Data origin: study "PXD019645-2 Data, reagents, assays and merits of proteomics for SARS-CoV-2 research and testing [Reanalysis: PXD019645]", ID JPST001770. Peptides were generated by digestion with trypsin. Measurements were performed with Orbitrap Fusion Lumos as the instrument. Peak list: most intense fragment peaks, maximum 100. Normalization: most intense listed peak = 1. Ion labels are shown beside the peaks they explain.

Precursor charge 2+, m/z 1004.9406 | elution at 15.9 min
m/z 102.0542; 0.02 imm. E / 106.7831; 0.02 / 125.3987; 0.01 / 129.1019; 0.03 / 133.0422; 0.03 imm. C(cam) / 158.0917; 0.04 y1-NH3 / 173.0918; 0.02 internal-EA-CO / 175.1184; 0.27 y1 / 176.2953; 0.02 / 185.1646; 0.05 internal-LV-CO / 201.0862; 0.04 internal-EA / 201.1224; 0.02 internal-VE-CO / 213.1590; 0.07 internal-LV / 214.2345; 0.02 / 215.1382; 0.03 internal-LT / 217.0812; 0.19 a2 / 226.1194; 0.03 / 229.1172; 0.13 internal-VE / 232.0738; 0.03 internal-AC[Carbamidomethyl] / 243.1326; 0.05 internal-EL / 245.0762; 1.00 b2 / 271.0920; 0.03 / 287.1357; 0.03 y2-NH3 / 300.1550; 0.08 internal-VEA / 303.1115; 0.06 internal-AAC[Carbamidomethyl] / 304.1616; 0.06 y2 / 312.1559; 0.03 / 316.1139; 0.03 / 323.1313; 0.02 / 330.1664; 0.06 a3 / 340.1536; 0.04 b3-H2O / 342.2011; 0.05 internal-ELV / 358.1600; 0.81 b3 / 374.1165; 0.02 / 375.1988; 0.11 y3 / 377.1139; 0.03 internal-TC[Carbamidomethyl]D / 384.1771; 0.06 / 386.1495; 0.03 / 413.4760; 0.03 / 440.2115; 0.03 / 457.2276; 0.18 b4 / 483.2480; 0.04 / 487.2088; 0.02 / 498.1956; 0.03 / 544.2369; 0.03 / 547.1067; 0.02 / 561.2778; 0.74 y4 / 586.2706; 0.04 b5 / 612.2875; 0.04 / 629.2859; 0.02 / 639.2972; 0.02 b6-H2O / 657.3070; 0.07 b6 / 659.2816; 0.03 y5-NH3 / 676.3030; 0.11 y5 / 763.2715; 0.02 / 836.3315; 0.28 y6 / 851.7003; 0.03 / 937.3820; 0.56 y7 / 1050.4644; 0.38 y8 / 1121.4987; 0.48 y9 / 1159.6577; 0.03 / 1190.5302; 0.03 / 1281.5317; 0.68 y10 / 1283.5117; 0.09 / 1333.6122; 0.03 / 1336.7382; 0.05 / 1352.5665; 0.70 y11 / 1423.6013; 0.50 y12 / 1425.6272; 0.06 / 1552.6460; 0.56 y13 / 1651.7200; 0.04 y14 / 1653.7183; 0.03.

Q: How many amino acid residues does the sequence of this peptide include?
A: 17 residues long.

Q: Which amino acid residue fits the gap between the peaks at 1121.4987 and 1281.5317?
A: The separation is 160.0330, consistent with cysteine (C) with carbamidomethylation at residue mass 160.0306.

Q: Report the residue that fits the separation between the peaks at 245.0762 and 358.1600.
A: The match is leucine or isoleucine (L/I): gap 113.0838, residue mass 113.0841.

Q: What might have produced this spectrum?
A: DELVEAAC[Carbamidomethyl]ALTC[Carbamidomethyl]DWAER - 99%

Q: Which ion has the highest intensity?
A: What appears at m/z 245.0762 is b2, namely the first 2 residues (DE), charge 1+.